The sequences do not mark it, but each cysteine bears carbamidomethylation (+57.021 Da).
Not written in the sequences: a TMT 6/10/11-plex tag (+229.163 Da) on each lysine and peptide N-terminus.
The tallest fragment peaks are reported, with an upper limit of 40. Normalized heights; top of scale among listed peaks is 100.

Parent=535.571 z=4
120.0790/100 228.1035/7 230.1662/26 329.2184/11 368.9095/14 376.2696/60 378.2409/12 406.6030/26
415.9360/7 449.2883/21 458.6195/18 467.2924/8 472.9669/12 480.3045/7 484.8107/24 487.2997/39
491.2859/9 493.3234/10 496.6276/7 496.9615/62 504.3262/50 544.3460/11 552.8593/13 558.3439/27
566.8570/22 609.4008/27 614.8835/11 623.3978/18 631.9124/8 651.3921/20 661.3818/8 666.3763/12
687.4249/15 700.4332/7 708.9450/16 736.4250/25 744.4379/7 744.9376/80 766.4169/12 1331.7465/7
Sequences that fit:
- KIREFIQDFQK 0.99
PTMs: only the fixed ones | Chemical formula: C91[13C]12H166N21[15N]3O24 | Monoisotopic mass: 2138.2820 Da | Share of listed intensity explained: 74% | Bond coverage: 7 of 10 | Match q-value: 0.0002 | From protein: GTPase-activating protein and VPS9 domain-containing protein 1 (Gapvd1, Q6PAR5) | Protein positions: 1244-1254 | Species: Mus musculus
Fragment assignments: 376.2696 is y1+, 504.3262 is y2+, 651.3921 is y3+, 766.4169 is y4+, 493.3234 is b4++, 329.2184 is b4+++, 566.8570 is b5++, 378.2409 is b5+++, 623.3978 is b6++, 415.9360 is b6+++, 687.4249 is b7++, 458.6195 is b7+++, 744.9376 is b8++, 496.9615 is b8+++, 487.2997 is y2-NH3+, 484.8107 is b4-NH3++, 558.3439 is b5-NH3++, 614.8835 is b6-NH3++, 736.4250 is b8-NH3++, 120.0790 is imm F, 230.1662 is intact tag

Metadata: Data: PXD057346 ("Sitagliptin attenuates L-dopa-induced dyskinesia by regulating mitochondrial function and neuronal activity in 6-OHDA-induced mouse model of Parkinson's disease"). The sample was obtained from Mus musculus. The sample: run type: fraction series; material: striatum; mixed conditions: vehicle + L-dopa and sitagliptin + L-dopa; fraction: fraction 03. The digest was prepared with trypsin. Fragmentation was carried out by HCD, with Orbitrap Exploris 240 as the instrument.